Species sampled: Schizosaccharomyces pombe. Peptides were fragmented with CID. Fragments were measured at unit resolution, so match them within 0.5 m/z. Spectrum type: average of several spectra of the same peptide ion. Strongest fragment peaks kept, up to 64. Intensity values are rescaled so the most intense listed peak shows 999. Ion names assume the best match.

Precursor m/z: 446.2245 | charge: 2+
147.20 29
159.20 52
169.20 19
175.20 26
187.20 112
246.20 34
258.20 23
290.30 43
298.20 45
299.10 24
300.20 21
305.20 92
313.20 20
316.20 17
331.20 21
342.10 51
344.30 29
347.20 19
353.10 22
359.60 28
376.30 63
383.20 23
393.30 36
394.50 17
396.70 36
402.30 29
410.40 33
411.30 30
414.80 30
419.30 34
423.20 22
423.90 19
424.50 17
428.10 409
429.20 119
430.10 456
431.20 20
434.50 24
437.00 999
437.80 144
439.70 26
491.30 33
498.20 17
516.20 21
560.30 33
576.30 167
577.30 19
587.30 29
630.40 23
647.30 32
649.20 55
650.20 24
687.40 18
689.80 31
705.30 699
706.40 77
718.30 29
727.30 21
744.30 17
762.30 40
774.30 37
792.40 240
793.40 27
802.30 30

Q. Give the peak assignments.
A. {"147.20": "y1", "305.20": "y3", "376.30": "y4", "576.30": "y6", "705.30": "y7", "792.40": "y8", "187.20": "b2", "316.20": "b3", "516.20": "b5", "587.30": "b6", "774.30": "y8-H2O", "298.20": "b3-H2O", "498.20": "b5-H2O", "727.30": "b8-H2O", "159.20": "a2", "437.00": "p-H2O++", "577.30": "y6 M+1", "706.40": "y7 M+1", "793.40": "y8 M+1"}

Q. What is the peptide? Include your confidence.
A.
  VSEEAASAK: 99%

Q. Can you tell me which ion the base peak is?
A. m/z 437.00 represents p-H2O++, namely the whole peptide after loss of water.

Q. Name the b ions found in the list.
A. b2, b3, b5 and b6.